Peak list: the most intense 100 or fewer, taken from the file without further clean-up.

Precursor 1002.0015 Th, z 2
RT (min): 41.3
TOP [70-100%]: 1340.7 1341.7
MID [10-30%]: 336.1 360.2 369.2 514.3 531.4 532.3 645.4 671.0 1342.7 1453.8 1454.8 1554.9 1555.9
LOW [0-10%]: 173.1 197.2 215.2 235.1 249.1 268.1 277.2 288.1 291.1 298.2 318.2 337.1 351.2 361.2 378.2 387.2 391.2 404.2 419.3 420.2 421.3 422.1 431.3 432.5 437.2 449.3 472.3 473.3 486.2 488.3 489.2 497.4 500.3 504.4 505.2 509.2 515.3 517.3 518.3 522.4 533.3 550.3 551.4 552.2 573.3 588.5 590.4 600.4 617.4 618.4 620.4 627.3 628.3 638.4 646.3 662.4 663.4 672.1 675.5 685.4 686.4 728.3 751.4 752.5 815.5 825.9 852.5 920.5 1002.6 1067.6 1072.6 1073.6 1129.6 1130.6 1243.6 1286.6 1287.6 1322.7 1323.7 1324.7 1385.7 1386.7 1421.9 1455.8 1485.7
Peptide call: TAYLTLPNGGYTLESSTSK
ID confidence: 99%
Calculated mass: 2001.9895 Da
Matched intensity: 57%
Cleavages seen: 12 of 18
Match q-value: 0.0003
Species: Ruminiclostridium cellulolyticum
Matched peaks: y_5 at 509.2, y_6 at 638.4, y_7 at 751.4, y_8 at 852.5, y_10 at 1072.6, y_11 at 1129.6, y_12 at 1243.6, y_13 at 1340.7, y_13^2+ at 671.0, y_14 at 1453.8, y_15 at 1554.9, b_2 at 173.1, b_3 at 336.1, b_4 at 449.3, b_5 at 550.3, b_6 at 663.4, y_4-H2O at 404.2, y_6-H2O at 620.4, y_13-H2O at 1322.7, y_13-NH3 at 1323.7, b_4-H2O at 431.3, b_5-H2O at 532.3, b_6-H2O at 645.4, a_4 at 421.3, a_5 at 522.4, b_5-H2O isotope at 533.3, b_5 isotope at 551.4, b_6-H2O isotope at 646.3, y_7 isotope at 752.5, y_10 isotope at 1073.6, y_11 isotope at 1130.6, y_13-NH3 isotope at 1324.7, y_13 isotope at 1341.7, y_14 isotope at 1454.8, y_15 isotope at 1555.9

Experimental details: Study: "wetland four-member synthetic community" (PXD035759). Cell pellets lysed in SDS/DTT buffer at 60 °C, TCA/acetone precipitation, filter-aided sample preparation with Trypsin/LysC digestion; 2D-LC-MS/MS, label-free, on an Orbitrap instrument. The sample: organism: Ruminiclostridium cellulolyticum + Desulfovibrio vulgaris + Methanospirillum hungatei + Methanosaeta concilii; strain: H10 + Hildenborough + JF-1 + GP6; material: cells (quad-culture cell pellet); medium: modified VM medium with 10 g/L cellulose. Proteins were cut into peptides with trypsin. Tandem mass spectra were obtained on LTQ Orbitrap Elite by means of HCD fragmentation. MS2 resolution: low (0.5 m/z tolerance).